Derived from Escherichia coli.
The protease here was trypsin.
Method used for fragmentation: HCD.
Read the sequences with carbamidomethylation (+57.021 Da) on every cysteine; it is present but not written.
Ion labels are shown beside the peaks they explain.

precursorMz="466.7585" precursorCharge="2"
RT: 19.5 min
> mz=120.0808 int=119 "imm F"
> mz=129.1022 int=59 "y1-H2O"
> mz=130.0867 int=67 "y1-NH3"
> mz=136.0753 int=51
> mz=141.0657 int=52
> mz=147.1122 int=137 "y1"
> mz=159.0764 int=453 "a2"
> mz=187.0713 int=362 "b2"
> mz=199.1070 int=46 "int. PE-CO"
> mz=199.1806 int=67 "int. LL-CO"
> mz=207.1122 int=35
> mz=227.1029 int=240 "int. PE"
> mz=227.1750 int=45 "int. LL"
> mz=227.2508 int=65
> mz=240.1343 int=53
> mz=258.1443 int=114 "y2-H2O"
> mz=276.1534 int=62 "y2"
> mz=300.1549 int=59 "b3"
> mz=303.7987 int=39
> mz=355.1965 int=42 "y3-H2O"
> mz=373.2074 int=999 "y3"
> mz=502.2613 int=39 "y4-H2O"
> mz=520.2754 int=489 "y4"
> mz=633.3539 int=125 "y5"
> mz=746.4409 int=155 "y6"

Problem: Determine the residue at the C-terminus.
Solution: Lysine [K].

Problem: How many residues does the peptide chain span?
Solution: It has 8 residues.

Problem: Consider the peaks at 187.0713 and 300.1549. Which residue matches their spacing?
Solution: The two peaks differ by 113.0836; this matches leucine or isoleucine (L/I), residue mass 113.0841.

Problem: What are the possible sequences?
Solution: DALLFPEK
Match confidence: 99%